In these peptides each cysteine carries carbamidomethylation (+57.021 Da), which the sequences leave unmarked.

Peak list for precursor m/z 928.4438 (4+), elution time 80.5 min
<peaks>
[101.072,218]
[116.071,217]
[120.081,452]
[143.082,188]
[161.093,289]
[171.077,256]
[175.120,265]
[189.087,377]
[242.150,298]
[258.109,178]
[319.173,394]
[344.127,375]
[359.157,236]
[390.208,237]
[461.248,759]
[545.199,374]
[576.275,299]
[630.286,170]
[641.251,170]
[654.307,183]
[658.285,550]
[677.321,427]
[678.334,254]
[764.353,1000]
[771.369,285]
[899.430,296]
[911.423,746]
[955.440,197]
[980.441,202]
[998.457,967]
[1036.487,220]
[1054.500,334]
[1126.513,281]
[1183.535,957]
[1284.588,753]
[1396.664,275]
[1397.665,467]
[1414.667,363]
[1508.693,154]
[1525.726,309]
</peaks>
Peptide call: STSTPNVHMVSTTAPMDSNLIQLTGQSFSTDAAGSR via the M+1 peak [90%]
Modified residues: none
Molecular formula: C153H249N45O58S2
Monoisotopic mass: 3708.7360 Da
Share of listed intensity explained: 89%
Cleavages seen: 19 of 35
Protein's organism: Homo sapiens
Neutral mass: 3709.746 Da (M+1 peak)
Matched peaks: 101.072 imm(Q); 120.081 imm(F); 143.082 AA internal; 161.093 a2; 171.077 b2-H2O; 175.120 y1; 189.087 b2; 242.150 IQ internal; 258.109 b3-H2O; 319.173 y3; 344.127 PMD internal; 359.157 b4-H2O; 390.208 y4; 461.248 y5; 545.199 PMDSN internal; 576.275 y6; 658.285 PMDSNL internal; 677.321 y7; 764.353 y8; 911.423 y9; 955.440 b9; 980.441 y10-H2O; 998.457 y10; 1036.487 b20++; 1054.500 b10; 1126.513 y11; 1183.535 y12; 1284.588 y13; 1396.664 b14-H2O; 1397.665 y14; 1414.667 b14; 1508.693 y15-NH3; 1525.726 y15

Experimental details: Source species: Homo sapiens. Experimental condition: material: kidney tissue; method: LC-MS/MS, Q Exactive HF. Proteins were proteolysed with trypsin. The experiment used HCD for fragmentation.